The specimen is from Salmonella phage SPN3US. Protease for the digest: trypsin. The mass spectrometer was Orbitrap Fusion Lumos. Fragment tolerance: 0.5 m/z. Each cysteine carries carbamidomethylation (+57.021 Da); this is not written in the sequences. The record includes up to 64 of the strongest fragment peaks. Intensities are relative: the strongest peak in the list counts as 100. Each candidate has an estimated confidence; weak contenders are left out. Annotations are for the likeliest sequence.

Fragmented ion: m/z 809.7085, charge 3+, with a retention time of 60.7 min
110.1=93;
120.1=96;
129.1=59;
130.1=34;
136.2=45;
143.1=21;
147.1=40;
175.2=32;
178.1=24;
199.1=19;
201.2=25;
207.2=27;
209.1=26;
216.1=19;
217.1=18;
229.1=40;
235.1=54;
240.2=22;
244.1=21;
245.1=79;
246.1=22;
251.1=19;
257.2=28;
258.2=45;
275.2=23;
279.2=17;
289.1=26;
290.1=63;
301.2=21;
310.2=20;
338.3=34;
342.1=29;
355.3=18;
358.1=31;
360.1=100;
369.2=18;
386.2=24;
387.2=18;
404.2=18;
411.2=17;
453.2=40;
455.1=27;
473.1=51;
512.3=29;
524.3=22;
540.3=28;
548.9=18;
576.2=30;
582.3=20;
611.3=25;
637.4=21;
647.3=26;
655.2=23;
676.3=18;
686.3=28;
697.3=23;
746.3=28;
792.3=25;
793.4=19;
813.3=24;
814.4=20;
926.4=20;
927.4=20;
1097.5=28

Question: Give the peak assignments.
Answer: 110.1 is imm(H), 120.1 is imm(F), 129.1 is y1-H2O, 143.1 is b2, 147.1 is y1, 257.2 is y2-H2O, 275.2 is y2, 290.1 is b3, 404.2 is y3, 512.3 is a5, 540.3 is b5, 576.2 is y5, 611.3 is b6, 637.4 is y11++ or b12-H2O++, 647.3 is y6, 697.3 is b13++, 746.3 is y7, 813.3 is b8, 926.4 is b9 or b17++

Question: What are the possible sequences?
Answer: AAFLHASDIMPHTECVAGDEQK
ID confidence: almost certain

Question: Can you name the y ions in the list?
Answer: y1, y2, y3, y5, y6 and y7.

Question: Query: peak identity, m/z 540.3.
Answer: That's b5 at m/z 540.3, in other words the first 5 residues (AAFLH), charge 1+.